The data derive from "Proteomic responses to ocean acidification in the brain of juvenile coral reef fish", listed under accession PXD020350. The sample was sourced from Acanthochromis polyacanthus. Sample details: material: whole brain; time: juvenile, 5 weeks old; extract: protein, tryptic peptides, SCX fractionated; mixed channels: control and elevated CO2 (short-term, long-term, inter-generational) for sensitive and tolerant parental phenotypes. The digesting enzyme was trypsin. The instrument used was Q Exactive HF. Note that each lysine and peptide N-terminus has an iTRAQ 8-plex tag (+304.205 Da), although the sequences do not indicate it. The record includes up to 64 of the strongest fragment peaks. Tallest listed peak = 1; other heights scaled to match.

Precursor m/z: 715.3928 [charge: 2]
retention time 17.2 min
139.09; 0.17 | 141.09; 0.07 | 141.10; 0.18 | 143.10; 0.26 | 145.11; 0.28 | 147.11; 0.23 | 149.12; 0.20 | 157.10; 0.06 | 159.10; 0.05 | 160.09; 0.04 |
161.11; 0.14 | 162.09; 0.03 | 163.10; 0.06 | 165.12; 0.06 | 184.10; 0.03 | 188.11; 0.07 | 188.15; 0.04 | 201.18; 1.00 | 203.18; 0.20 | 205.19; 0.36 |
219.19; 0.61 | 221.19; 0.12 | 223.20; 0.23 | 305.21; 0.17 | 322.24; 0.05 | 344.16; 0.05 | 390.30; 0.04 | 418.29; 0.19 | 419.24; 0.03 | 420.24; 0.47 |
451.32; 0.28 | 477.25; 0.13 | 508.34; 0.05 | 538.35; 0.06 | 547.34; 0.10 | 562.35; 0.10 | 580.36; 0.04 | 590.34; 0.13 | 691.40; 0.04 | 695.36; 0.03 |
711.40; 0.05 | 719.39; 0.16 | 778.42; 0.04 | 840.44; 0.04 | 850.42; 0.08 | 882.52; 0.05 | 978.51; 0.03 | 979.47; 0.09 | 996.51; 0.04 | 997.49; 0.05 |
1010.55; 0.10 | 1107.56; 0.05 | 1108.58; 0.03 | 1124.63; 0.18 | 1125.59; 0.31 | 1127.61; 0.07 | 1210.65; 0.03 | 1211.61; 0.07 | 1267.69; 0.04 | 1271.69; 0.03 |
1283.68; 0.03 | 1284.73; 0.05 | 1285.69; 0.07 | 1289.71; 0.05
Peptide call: DGLEMEK, probability 99%
Modifications: only the fixed ones | Explained intensity: 23% | Backbone bonds with an ion: 6 of 6 | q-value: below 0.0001 | Stretches of unproven order: none
Peak annotations: {"tag ion": 305.21, "b1": 420.24, "y1": 451.32, "b2": 477.25, "a3": 562.35, "y2": 580.36, "b3": 590.34, "y3": 711.40, "b4": 719.39, "y4": 840.44, "b5": 850.42, "b6": 979.47, "y6": 1010.55}